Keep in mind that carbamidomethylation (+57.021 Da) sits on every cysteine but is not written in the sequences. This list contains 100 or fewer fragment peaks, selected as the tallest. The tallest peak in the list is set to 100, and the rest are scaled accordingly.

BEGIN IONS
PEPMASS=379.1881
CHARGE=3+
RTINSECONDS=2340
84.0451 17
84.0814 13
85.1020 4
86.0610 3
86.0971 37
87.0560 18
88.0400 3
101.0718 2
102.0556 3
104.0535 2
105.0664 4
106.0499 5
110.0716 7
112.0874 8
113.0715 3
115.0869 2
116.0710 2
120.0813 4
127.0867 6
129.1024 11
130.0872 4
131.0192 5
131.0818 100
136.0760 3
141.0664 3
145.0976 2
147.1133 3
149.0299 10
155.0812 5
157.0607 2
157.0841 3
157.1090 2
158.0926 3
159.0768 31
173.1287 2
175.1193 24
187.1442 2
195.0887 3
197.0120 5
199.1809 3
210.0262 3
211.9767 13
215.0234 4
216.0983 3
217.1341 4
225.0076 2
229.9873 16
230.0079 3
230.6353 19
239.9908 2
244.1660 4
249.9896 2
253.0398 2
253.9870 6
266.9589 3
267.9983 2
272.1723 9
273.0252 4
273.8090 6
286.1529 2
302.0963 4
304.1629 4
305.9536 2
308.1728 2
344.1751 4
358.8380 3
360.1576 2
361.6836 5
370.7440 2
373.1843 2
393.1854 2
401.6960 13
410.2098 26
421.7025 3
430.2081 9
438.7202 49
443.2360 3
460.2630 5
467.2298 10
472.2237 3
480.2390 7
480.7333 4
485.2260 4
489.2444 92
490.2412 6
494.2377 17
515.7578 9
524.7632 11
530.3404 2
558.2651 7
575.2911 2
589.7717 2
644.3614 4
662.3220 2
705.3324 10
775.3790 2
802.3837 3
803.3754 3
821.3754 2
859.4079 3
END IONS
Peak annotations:
84.0451: imm E-H2O
88.0400: imm D
102.0556: imm E
112.0874: imm R-NH3
120.0813: imm F
127.0867: int(GP-CO)
131.0818: a2
141.0664: b2-H2O
155.0812: int(GP)
157.1090: y1-H2O
158.0926: y1-NH3
159.0768: b2
175.1193: y1
230.6353: y3++
286.1529: y2-H2O
304.1629: y2
360.1576: int(PFD)
361.6836: y5++
373.1843: p-H2O+++
401.6960: y6-NH3++
410.2098: y6++
430.2081: y7-NH3++
438.7202: y7++
443.2360: y3-NH3
460.2630: y3
480.2390: y8-H2O++
480.7333: y8-NH3++
489.2444: y8++
515.7578: y9-H2O++
524.7632: y9++
558.2651: y4-NH3
575.2911: y4
705.3324: y5-NH3
802.3837: y6-NH3
859.4079: y7-NH3
Proposed peptides:
- SATGPFDRER, probability 99%
Modified residues: none; Elemental formula: C47H74N16O17; Intensity explained: 61%; Bonds covered: 9 of 9; Species: Mus musculus; Neutral mass: 1134.542 Da; Residues the ladder does not order: none

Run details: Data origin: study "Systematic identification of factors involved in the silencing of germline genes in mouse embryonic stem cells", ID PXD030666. The origin of the sample is Mus musculus. Sample details: material: embryonic stem cells; genotype: Usp7 knockout; treatment: anti-USP7 immunoprecipitation; extract: USP7 immunoprecipitate. Proteins were cut into peptides with trypsin. Recorded on Q Exactive Plus.